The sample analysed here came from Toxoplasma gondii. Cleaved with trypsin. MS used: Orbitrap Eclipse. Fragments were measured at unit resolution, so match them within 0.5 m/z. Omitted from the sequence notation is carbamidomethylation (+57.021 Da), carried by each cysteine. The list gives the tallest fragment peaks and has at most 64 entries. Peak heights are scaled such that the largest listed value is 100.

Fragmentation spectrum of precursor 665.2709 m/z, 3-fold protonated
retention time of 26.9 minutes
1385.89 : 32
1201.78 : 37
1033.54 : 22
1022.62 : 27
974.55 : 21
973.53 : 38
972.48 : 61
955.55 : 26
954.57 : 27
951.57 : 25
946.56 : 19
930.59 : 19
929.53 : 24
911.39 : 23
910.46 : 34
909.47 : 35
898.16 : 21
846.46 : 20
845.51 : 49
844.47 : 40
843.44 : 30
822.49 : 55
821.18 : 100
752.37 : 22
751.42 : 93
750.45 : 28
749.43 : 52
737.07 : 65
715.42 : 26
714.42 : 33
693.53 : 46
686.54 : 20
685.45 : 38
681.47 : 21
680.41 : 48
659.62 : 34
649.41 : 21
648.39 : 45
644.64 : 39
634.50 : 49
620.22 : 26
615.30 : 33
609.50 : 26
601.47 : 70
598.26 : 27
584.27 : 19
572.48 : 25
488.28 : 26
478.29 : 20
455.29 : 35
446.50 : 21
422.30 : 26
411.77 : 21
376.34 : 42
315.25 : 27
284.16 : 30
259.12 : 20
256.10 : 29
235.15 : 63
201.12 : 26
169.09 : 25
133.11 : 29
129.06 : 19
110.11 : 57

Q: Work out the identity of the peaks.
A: 110.11 = Imm-H | 235.15 = b2 | 284.16 = y2 | 422.30 = b7(2+) | 455.29 = b4 | 488.28 = y4 | 615.30 = b5 | 648.39 = y5 | 649.41 = y5+i | 659.62 = precursor-H2O(3+) | 714.42 = b6 | 749.43 = y6 | 750.45 = y6+i | 843.44 = b7 | 909.47 = y7 | 972.48 = b8 | 973.53 = b8+i | 1022.62 = y8

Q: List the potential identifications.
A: HPGYCVEELCTCGM(+15.99)HK, near certain

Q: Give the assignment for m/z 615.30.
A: You are looking at b5 at m/z 615.30, which corresponds to the first 5 residues (HPGYC), charge 1+.